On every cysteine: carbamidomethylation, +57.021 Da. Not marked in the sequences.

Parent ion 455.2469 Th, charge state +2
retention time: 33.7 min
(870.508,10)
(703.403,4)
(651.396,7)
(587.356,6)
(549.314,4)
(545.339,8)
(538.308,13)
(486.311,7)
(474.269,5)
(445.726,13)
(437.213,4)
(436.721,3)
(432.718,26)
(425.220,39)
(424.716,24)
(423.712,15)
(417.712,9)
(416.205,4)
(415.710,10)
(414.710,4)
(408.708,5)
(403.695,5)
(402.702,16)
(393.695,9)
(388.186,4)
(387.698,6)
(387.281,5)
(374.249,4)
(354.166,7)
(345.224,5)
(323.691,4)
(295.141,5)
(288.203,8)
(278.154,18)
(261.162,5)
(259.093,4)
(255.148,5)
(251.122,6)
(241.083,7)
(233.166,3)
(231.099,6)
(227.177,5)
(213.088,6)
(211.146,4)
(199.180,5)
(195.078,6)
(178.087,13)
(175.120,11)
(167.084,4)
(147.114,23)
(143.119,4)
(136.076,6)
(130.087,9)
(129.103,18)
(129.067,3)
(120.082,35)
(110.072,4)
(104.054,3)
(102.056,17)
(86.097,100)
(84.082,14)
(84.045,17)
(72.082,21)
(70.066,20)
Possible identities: {"EELLFMK": "confident, 99%"}
Formula: C42H68N8O12S
Calculated monoisotopic mass: 908.4677 Da
Precursor mass error: +12.6 ppm
Share of listed intensity explained: 51%
Protein: Keratin, type I cytoskeletal 18 (KRT18, P05783)
Observed mass: 908.479 Da
Identified fragments: 84.045 (E-H2O immonium) | 84.082 (K-NH3 immonium) | 86.097 (L/I immonium) | 102.056 (a1) | 104.054 (M immonium) | 120.082 (F immonium) | 129.103 (y1-H2O) | 130.087 (y1-NH3) | 147.114 (y1) | 199.180 (int(LL-CO)) | 227.177 (int(LL)) | 231.099 (a2) | 233.166 (int(LF-CO)) | 241.083 (b2-H2O) | 259.093 (b2) | 261.162 (int(LF)) | 278.154 (y2) | 354.166 (b3-H2O) | 425.220 (y3) | 538.308 (y4) | 651.396 (y5)

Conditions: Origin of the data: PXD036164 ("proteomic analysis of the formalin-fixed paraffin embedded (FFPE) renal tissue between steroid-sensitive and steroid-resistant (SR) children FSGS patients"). Sample source (organism): Homo sapiens. Conditions of this sample: material: kidney biopsy, formalin-fixed paraffin-embedded; clinical group: focal segmental glomerulosclerosis (children). The proteins were cleaved with trypsin. The spectra come from Q Exactive HF, and fragmentation was by HCD.